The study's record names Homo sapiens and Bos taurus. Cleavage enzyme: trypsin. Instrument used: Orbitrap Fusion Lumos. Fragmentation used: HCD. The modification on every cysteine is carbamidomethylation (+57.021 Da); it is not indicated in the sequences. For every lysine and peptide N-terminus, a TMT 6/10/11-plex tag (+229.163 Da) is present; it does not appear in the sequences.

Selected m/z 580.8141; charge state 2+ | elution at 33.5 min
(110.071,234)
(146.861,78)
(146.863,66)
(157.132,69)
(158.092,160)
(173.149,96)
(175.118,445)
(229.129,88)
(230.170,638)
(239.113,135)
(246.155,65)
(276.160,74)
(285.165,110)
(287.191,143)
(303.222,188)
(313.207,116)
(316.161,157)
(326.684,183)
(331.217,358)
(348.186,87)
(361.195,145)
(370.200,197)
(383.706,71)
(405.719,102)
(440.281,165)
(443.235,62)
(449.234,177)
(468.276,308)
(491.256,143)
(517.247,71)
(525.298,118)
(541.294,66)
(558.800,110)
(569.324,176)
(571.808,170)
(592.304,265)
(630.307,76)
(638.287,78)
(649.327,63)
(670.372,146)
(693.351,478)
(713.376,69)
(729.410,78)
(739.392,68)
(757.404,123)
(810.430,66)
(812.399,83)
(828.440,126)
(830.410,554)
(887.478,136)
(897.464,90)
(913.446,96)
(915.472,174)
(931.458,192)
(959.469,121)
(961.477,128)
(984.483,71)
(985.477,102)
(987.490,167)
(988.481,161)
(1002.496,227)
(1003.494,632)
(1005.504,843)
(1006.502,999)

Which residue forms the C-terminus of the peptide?
Arginine, i.e. R.

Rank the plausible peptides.
THTTSASAR
Certainty: confident

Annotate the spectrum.
175.118 is y1 | 246.155 is y2 | 491.256 is y5 | 592.304 is y6 | 693.351 is y7 | 830.410 is y8 | 331.217 is b1 | 468.276 is b2 | 569.324 is b3 | 670.372 is b4 | 757.404 is b5 | 828.440 is b6 | 915.472 is b7 | 158.092 is y1-NH3 | 229.129 is y2-NH3 | 316.161 is y3-NH3 | 812.399 is y8-H2O | 326.684 is b4-H2O++ | 739.392 is b5-H2O | 370.200 is b5-H2O++ | 810.430 is b6-H2O | 405.719 is b6-H2O++ | 897.464 is b7-H2O | 449.234 is b7-H2O++ | 303.222 is a1 | 440.281 is a2 | 729.410 is a5 | 887.478 is a7 | 571.808 is prec-H2O++ | 239.113 is HT internal | 110.071 is Imm-H | 230.170 is intact tag

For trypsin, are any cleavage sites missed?
It has none.